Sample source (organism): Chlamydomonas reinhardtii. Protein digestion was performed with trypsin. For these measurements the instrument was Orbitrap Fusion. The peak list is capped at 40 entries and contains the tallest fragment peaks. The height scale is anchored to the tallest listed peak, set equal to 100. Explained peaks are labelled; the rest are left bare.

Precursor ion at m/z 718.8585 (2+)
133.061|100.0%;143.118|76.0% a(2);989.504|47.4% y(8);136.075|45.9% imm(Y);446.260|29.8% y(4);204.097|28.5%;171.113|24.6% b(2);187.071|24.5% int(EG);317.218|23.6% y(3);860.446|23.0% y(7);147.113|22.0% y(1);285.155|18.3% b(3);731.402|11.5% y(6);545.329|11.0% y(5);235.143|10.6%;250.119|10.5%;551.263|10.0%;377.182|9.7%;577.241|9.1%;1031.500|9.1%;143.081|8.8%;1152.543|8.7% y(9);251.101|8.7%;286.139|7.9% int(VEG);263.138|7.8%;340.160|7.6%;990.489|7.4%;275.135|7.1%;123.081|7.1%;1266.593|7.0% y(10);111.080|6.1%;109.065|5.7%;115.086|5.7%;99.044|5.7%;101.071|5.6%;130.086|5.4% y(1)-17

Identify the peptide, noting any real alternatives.
  GLNYEEWVEGLK (prob. 0.99)

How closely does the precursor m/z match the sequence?
The deviation from the calculated m/z of 718.8564 is +2.9 ppm.